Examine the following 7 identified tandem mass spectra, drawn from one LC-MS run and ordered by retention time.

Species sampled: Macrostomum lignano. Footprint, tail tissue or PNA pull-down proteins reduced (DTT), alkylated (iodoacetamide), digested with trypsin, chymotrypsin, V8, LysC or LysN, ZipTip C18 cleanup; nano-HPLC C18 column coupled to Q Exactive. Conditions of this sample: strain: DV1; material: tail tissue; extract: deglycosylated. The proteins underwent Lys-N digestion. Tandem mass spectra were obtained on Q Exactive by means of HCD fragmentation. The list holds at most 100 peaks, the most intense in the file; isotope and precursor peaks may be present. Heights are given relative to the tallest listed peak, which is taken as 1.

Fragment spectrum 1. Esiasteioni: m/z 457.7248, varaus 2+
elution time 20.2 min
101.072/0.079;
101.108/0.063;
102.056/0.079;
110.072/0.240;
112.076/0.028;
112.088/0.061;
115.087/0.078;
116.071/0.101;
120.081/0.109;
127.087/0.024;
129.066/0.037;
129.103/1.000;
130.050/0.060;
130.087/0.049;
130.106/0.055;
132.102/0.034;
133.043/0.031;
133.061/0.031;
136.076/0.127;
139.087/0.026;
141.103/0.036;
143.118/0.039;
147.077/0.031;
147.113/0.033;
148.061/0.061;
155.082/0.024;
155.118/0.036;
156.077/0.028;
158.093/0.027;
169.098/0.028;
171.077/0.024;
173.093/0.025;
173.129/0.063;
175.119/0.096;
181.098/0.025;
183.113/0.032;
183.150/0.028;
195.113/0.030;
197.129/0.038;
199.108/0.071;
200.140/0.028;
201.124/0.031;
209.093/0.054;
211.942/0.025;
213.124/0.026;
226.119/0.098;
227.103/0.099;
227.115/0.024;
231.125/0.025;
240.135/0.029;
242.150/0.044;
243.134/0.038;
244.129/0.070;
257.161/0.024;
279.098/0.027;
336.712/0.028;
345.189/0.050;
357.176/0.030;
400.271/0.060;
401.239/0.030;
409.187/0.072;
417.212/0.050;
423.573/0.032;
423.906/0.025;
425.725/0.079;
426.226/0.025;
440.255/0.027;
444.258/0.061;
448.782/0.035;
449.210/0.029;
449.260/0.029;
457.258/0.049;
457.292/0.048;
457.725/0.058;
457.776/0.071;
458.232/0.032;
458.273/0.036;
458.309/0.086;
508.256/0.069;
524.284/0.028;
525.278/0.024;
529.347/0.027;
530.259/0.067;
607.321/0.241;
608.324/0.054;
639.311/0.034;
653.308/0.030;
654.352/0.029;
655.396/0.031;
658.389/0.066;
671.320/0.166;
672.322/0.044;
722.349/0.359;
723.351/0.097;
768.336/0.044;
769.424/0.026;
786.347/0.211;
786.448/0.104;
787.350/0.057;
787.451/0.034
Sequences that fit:
1. KDYVSRM(ox) (prob. 0.99)
Ion assignments:
  101.108 a1
  102.056 y1-CH4SO
  112.088 immonium R-NH3
  136.076 immonium Y
  226.119 b2-H2O
  227.103 b2-NH3
  244.129 b2
  345.189 y3-CH4SO
  409.187 y3
  425.725 prec-CH4SO++
  426.226 prec-CH4SO++ iso1
  444.258 y4-CH4SO
  449.210 prec-NH3++
  457.725 prec++
  508.256 y4
  607.321 y5-CH4SO
  608.324 y5-CH4SO iso1
  653.308 y5-H2O
  671.320 y5
  672.322 y5 iso1
  722.349 y6-CH4SO
  723.351 y6-CH4SO iso1
  768.336 y6-H2O
  786.347 y6
  787.350 y6 iso1

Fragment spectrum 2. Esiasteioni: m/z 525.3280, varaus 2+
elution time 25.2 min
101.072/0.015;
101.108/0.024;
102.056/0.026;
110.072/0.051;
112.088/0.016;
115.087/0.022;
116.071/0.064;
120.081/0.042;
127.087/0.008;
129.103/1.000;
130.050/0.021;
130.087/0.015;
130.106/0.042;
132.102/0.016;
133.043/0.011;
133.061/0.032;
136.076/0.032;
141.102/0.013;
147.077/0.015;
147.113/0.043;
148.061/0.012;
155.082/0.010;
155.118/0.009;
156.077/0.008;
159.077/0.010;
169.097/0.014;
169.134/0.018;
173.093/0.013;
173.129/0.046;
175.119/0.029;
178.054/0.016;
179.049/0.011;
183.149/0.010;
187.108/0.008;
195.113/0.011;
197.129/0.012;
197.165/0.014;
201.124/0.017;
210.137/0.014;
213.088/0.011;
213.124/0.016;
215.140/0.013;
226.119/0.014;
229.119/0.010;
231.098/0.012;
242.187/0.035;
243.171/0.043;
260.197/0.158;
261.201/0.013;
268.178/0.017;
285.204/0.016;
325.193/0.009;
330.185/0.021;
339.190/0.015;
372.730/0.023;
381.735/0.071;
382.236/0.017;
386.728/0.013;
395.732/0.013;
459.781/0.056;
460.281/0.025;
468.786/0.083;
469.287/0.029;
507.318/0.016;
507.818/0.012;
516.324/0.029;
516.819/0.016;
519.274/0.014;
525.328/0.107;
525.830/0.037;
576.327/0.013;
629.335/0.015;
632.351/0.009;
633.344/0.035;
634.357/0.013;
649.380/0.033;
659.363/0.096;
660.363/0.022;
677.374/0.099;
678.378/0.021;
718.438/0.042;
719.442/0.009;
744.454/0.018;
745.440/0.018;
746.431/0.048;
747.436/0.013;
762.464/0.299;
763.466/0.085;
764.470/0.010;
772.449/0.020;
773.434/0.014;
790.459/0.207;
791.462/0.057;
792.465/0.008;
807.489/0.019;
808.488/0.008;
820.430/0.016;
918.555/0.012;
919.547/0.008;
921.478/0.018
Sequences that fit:
1. KRFSGTIKL (prob. 0.98)
Ion assignments:
  101.108 a1
  112.088 immonium R-NH3
  120.081 immonium F
  132.102 y1
  242.187 y2-H2O
  243.171 y2-NH3
  260.197 y2
  261.201 y2 iso1
  268.178 b2-NH3
  285.204 b2
  330.185 b6-H2O++
  339.190 b6++
  386.728 b7-H2O++
  395.732 b7++
  459.781 b8++
  460.281 b8++ iso1
  516.324 prec-H2O++
  516.819 prec-NH3++
  525.328 prec++
  525.830 prec++ iso1
  576.327 b5
  649.380 a6
  659.363 b6-H2O
  660.363 b6-H2O iso1
  677.374 b6
  678.378 b6 iso1
  762.464 a7
  763.466 a7 iso1
  764.470 a7 iso2
  772.449 b7-H2O
  773.434 b7-NH3
  790.459 b7
  791.462 b7 iso1
  792.465 b7 iso2
  918.555 b8

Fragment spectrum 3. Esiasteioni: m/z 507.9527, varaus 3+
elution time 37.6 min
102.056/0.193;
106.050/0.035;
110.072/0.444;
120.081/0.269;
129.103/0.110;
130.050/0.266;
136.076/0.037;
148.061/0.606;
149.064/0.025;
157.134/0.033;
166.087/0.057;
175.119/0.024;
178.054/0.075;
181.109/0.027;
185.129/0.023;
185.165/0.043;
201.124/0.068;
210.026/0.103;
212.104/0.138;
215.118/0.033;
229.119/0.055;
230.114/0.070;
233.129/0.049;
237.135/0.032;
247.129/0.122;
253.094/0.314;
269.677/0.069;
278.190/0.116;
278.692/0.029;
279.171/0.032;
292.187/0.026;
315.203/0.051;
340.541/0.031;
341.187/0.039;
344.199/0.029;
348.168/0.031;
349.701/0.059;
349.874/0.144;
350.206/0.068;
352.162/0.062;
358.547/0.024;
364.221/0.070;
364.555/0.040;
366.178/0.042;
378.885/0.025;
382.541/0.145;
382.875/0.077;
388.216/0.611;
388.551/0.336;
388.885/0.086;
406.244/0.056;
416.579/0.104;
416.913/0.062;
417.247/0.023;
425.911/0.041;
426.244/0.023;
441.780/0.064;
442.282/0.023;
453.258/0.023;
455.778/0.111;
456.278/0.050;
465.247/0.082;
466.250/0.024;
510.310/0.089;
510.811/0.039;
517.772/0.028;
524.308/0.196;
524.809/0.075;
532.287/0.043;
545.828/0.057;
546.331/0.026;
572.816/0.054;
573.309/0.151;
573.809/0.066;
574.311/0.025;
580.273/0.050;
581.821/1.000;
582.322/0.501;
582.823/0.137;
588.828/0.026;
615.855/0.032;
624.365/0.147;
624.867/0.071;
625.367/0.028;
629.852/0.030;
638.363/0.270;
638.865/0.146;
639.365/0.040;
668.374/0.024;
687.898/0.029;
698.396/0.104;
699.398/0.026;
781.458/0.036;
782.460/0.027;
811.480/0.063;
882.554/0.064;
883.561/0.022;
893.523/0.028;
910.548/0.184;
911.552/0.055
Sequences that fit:
1. KRQGIDLVHDLVE (prob. 0.99)
Ion assignments:
  102.056 immonium E
  110.072 immonium H
  130.050 y1-H2O
  148.061 y1
  149.064 y1 iso1
  229.119 y2-H2O
  237.135 int VH
  247.129 y2
  253.094 int HD
  292.187 b5++
  341.187 b6-NH3++
  349.701 b6++
  352.162 int VHD
  366.178 int HDL
  406.244 b7++
  453.258 b4-NH3
  455.778 b8++
  456.278 b8++ iso1
  465.247 int DLVH
  466.250 int DLVH iso1
  524.308 b9++
  524.809 b9++ iso1
  572.816 b10-H2O++
  573.309 b10-NH3++
  573.809 b10-NH3++ iso1
  574.311 b10-NH3++ iso2
  581.821 b10++
  582.322 b10++ iso1
  582.823 b10++ iso2
  629.852 b11-NH3++
  638.363 b11++
  638.865 b11++ iso1
  639.365 b11++ iso2
  687.898 b12++
  698.396 b6
  699.398 b6 iso1
  811.480 b7
  882.554 a8
  883.561 a8 iso1
  893.523 b8-NH3
  910.548 b8
  911.552 b8 iso1

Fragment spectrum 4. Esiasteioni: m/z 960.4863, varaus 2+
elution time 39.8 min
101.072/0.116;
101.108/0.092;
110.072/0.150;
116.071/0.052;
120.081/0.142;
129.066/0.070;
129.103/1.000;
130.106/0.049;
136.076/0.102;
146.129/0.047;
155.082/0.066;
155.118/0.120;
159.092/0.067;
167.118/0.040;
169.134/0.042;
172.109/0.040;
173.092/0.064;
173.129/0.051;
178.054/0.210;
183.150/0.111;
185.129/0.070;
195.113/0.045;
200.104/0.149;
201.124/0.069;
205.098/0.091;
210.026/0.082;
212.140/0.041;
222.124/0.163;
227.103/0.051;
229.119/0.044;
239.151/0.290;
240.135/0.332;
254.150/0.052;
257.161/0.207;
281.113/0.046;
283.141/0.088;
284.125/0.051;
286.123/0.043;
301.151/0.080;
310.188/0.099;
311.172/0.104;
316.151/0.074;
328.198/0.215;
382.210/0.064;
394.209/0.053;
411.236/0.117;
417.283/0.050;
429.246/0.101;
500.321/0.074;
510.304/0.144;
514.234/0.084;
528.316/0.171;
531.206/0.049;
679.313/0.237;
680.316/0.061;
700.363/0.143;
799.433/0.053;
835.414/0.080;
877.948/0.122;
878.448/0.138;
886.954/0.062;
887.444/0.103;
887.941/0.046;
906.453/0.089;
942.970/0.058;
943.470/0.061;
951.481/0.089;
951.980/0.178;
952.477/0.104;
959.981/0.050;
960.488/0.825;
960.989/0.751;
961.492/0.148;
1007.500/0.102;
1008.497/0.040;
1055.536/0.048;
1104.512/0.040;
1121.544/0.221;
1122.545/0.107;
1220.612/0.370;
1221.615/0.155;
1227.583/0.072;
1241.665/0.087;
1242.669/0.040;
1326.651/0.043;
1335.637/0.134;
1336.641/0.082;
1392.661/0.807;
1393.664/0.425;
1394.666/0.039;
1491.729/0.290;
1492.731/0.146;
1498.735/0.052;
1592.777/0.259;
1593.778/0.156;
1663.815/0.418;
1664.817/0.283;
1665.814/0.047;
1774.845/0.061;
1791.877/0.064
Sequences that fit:
1. KQATVGDVNTARPGMLDF (prob. 0.99)
Ion assignments:
  101.072 immonium Q
  101.108 a1
  120.081 immonium F
  155.082 int PG
  172.109 int QA-CO
  173.092 int AT
  173.129 int TV-CO
  200.104 int QA
  201.124 int TV
  229.119 int LD
  239.151 b2-H2O
  240.135 b2-NH3
  257.161 b2
  281.113 y2
  283.141 int QAT-H2O
  286.123 int PGM
  301.151 int QAT
  310.188 b3-H2O
  311.172 b3-NH3
  328.198 b3
  411.236 b4-H2O
  429.246 b4
  500.321 a5
  510.304 b5-H2O
  514.234 int PGMLD
  528.316 b5
  679.313 y6
  680.316 y6 iso1
  700.363 b7
  799.433 b8
  835.414 y7
  877.948 b17++
  878.448 b17++ iso1
  906.453 y8
  951.481 prec-H2O++
  951.980 prec-NH3++
  952.477 prec-NH3++ iso1
  960.488 prec++
  960.989 prec++ iso1
  961.492 prec++ iso2
  1007.500 y9
  1008.497 y9 iso1
  1104.512 y10-NH3
  1121.544 y10
  1122.545 y10 iso1
  1220.612 y11
  1221.615 y11 iso1
  1241.665 b12
  1242.669 b12 iso1
  1335.637 y12
  1336.641 y12 iso1
  1392.661 y13
  1393.664 y13 iso1
  1394.666 y13 iso2
  1491.729 y14
  1492.731 y14 iso1
  1592.777 y15
  1593.778 y15 iso1
  1663.815 y16
  1664.817 y16 iso1
  1665.814 y16 iso2
  1774.845 y17-NH3
  1791.877 y17

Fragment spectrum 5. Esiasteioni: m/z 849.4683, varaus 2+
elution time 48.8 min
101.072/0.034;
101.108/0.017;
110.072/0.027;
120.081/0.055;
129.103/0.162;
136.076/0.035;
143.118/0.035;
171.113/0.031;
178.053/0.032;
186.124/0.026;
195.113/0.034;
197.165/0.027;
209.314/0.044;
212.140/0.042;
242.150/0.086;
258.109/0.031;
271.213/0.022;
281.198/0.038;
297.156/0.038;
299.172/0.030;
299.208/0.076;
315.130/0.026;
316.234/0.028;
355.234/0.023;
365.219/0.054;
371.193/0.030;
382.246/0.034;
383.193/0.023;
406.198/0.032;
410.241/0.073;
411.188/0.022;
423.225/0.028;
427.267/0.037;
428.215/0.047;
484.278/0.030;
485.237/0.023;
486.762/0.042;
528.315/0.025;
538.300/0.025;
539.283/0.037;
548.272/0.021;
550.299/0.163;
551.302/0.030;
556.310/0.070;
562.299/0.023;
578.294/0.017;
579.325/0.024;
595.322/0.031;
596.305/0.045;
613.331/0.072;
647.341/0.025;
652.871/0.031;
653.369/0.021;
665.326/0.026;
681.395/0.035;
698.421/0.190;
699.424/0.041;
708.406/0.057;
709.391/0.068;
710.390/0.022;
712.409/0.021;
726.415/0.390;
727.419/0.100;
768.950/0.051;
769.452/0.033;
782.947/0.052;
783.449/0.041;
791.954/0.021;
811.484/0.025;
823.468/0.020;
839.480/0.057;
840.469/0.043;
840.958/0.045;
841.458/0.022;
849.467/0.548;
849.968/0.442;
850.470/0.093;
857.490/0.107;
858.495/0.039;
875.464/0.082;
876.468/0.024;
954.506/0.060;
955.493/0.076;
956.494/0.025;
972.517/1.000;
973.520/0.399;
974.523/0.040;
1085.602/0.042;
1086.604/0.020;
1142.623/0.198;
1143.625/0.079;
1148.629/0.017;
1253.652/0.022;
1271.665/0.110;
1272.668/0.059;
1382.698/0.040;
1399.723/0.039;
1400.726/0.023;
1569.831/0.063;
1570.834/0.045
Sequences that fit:
1. KGLQEGIPPLDRFLD (prob. 0.99)
Ion assignments:
  101.072 immonium Q
  101.108 a1
  120.081 immonium F
  143.118 int GL-CO
  171.113 int GL
  186.124 b2
  195.113 int PP
  242.150 int LQ
  258.109 int QE
  271.213 a3
  281.198 b3-H2O
  299.172 int GLQ
  299.208 b3
  315.130 int QEG
  365.219 int GIPP
  371.193 int LQE
  410.241 b4-NH3
  423.225 int PPLD
  427.267 b4
  428.215 int GLQE
  486.762 y8++
  528.315 a5
  538.300 b5-H2O
  539.283 b5-NH3
  550.299 y4
  551.302 y4 iso1
  556.310 b5
  579.325 int PPLDR
  595.322 b6-H2O
  596.305 b6-NH3
  613.331 b6
  652.871 b12++
  653.369 b12++ iso1
  665.326 y5
  698.421 a7
  699.424 a7 iso1
  708.406 b7-H2O
  709.391 b7-NH3
  710.390 b7-NH3 iso1
  726.415 b7
  727.419 b7 iso1
  782.947 b14++
  783.449 b14++ iso1
  823.468 b8
  840.469 prec-H2O++
  840.958 prec-NH3++
  841.458 prec-NH3++ iso1
  849.467 prec++
  849.968 prec++ iso1
  850.470 prec++ iso2
  875.464 y7
  876.468 y7 iso1
  954.506 y8-H2O
  955.493 y8-NH3
  956.494 y8-NH3 iso1
  972.517 y8
  973.520 y8 iso1
  974.523 y8 iso2
  1085.602 y9
  1086.604 y9 iso1
  1142.623 y10
  1143.625 y10 iso1
  1148.629 b11
  1253.652 y11-H2O
  1271.665 y11
  1272.668 y11 iso1
  1382.698 y12-NH3
  1399.723 y12
  1400.726 y12 iso1
  1569.831 y14
  1570.834 y14 iso1

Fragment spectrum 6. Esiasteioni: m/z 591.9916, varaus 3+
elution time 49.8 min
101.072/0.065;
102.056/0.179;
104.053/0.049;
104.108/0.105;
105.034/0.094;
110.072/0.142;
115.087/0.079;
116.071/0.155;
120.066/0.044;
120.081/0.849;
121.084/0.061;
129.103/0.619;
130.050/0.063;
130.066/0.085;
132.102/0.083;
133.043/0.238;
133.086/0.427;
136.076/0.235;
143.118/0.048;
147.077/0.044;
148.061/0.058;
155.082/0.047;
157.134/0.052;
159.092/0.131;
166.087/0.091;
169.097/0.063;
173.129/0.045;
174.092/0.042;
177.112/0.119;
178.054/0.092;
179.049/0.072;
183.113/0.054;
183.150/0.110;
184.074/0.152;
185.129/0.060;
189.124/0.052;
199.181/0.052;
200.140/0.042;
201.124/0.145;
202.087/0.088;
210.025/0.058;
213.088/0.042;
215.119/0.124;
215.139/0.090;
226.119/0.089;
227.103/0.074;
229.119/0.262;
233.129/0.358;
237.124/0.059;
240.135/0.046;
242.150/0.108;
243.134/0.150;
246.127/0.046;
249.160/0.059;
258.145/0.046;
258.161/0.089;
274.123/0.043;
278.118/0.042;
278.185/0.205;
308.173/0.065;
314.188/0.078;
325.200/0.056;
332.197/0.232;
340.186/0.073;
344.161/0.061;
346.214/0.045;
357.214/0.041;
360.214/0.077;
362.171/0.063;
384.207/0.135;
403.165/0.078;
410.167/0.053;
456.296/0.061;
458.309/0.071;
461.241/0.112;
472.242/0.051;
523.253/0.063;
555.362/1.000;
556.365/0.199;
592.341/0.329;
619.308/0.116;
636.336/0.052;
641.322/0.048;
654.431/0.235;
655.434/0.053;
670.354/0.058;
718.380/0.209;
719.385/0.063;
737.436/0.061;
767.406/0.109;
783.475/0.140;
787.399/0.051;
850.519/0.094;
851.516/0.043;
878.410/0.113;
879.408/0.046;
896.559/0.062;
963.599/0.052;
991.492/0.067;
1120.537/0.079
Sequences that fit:
1. KEVDFVC(cam)LEVPARLV (prob. 0.99)
Ion assignments:
  102.056 immonium E
  120.081 immonium F
  121.084 immonium F iso1
  133.043 immonium C(cam)
  240.135 b2-H2O
  258.145 b2
  278.185 y5++
  325.200 int PAR
  340.186 b3-NH3
  357.214 b3
  362.171 int VDF
  403.165 int C(cam)LE
  458.309 y4
  461.241 int VDFV
  472.242 b4
  555.362 y5
  556.365 y5 iso1
  619.308 b5
  654.431 y6
  655.434 y6 iso1
  718.380 b6
  719.385 b6 iso1
  783.475 y7
  878.410 b7
  879.408 b7 iso1
  896.559 y8
  991.492 b8
  1120.537 b9

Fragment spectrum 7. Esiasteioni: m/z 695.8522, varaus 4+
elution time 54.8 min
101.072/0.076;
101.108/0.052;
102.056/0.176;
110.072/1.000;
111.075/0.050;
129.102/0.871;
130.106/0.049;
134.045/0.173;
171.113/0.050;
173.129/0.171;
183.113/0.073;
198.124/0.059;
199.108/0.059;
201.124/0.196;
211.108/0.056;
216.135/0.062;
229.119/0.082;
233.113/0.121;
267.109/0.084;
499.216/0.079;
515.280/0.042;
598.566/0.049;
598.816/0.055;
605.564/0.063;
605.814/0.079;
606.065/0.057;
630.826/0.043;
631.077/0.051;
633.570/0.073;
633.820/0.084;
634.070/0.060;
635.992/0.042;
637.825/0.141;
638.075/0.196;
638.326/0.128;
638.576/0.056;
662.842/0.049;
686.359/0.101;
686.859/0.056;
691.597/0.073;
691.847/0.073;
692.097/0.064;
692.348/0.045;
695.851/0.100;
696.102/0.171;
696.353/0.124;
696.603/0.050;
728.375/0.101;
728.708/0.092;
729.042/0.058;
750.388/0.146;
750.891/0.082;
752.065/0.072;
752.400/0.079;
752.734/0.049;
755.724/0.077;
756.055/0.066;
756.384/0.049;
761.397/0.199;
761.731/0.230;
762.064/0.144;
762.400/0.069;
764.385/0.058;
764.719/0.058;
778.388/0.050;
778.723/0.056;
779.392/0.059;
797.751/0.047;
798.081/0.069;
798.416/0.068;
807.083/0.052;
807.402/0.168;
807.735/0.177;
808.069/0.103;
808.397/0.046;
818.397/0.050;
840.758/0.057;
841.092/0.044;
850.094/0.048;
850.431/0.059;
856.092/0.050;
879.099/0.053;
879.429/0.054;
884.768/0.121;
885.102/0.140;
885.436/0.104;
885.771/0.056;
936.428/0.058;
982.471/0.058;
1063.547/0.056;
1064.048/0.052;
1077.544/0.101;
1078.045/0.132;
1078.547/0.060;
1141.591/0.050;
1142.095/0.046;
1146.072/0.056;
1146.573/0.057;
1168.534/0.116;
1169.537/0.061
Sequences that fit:
1. KSLADEIRDLTEQLGEGGRNVHEVD (prob. 0.99)
Ion assignments:
  101.072 immonium Q
  101.108 a1
  102.056 immonium E
  110.072 immonium H
  111.075 immonium H iso1
  134.045 y1
  171.113 int LG
  173.129 int SL-CO
  183.113 int SL-H2O
  198.124 b2-H2O
  199.108 b2-NH3
  201.124 int SL
  216.135 b2
  229.119 int DL
  233.113 y2
  267.109 int HE
  499.216 y4
  515.280 b5
  686.359 b12++
  686.859 b12++ iso1
  691.597 prec-NH3++++
  691.847 prec-NH3++++ iso1
  692.097 prec-NH3++++ iso2
  692.348 prec-NH3++++ iso3
  695.851 prec++++
  696.102 prec++++ iso1
  696.353 prec++++ iso2
  696.603 prec++++ iso3
  728.375 b20+++
  728.708 b20+++ iso1
  729.042 b20+++ iso2
  750.388 b13++
  750.891 b13++ iso1
  761.397 b21+++
  761.731 b21+++ iso1
  762.064 b21+++ iso2
  762.400 b21+++ iso3
  807.083 b22+++
  850.094 b23+++
  850.431 b23+++ iso1
  884.768 y24+++
  885.102 y24+++ iso1
  885.436 y24+++ iso2
  885.771 y24+++ iso3
  982.471 y9
  1141.591 b21++
  1142.095 b21++ iso1
  1168.534 y11
  1169.537 y11 iso1